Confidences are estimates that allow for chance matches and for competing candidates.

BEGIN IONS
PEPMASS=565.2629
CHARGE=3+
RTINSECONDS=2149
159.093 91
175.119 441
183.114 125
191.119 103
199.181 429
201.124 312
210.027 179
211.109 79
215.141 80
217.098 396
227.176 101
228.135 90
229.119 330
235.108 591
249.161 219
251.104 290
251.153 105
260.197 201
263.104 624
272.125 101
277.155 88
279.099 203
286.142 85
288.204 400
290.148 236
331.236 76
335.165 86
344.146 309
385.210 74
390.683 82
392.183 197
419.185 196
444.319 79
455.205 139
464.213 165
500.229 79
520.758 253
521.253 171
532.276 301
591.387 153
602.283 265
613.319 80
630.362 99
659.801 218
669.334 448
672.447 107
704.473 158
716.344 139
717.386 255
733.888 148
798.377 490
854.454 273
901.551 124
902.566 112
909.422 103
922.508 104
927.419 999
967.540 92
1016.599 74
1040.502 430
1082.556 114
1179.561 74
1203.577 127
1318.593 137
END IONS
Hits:
- FDLDYIEEHLEDR, 99%
PTMs: none
Bond coverage: 11 of 12
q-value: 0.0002
Precursor neutral mass: 1692.767 Da
Order taken from the database: F1-D2
Annotated peaks: y1 175.119, internal-DL-CO 201.124, internal-DL 229.119, a2 235.108, internal-YI-CO 249.161, internal-DY-CO 251.104, internal-HL 251.153, b2 263.104, internal-YI 277.155, internal-DY 279.099, y2 290.148, internal-DLD 344.146, y6-H2O^2+ 390.683, internal-LDY 392.183, y3 419.185, y7-H2O^2+ 455.205, y7^2+ 464.213, y8^2+ 520.758, y4 532.276, y9^2+ 602.283, y10^2+ 659.801, y5 669.334, y11^2+ 716.344, y6 798.377, y7 927.419, y8 1040.502, y9 1203.577, y10 1318.593

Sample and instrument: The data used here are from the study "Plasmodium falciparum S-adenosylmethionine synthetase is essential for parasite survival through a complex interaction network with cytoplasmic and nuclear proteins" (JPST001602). The proteins were cleaved with trypsin. The experiment used HCD for fragmentation.